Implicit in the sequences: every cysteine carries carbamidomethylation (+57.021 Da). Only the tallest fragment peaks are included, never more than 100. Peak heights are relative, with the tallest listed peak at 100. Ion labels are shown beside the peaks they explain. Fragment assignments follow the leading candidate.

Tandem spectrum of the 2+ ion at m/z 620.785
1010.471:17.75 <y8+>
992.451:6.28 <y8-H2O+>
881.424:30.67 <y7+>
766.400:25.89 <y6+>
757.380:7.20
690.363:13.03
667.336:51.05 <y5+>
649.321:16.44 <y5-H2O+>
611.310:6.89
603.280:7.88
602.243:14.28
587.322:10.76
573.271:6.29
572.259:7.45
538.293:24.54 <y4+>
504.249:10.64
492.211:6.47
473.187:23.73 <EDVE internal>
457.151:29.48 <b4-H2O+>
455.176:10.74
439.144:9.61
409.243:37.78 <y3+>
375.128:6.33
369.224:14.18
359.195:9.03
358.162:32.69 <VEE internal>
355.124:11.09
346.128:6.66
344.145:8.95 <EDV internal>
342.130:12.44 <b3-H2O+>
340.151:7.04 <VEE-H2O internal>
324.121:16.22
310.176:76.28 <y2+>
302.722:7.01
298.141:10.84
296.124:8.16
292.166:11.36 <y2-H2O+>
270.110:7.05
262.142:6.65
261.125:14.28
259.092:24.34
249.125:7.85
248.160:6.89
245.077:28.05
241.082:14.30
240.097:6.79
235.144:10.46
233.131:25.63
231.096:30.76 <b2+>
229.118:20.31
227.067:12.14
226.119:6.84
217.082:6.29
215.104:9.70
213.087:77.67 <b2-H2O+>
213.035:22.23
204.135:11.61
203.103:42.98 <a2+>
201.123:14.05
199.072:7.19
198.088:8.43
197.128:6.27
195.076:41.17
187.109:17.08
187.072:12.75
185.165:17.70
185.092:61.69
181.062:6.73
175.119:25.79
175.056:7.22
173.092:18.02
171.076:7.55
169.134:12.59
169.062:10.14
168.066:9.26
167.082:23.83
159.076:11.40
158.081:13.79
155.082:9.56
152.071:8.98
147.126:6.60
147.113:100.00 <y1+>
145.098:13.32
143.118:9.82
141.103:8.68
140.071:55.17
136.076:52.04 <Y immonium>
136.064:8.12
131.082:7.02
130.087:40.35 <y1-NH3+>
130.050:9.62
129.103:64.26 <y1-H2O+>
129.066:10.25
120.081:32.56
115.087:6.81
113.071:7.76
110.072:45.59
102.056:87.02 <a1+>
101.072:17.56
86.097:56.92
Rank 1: ETEDVEEVYK
Confidence in the match: almost certain, 99%
Modifications: none; Molecular formula: C53H81N11O23; Theoretical neutral mass: 1239.5507 Da; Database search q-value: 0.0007; From protein: Large ribosomal subunit protein mL52 (CELE_Y95D11A.1, Q9U1P7); Position in protein: 108-117; Species: Caenorhabditis elegans; Residues the ladder does not order: E1-T2

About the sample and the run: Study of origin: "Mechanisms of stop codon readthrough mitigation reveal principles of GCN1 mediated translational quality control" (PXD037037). Species listed for the study: Caenorhabditis elegans and Homo sapiens. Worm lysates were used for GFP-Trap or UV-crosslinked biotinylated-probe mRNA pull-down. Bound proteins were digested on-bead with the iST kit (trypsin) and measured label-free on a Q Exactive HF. Proteolysis was carried out with trypsin. Measured on Q Exactive HF (HCD).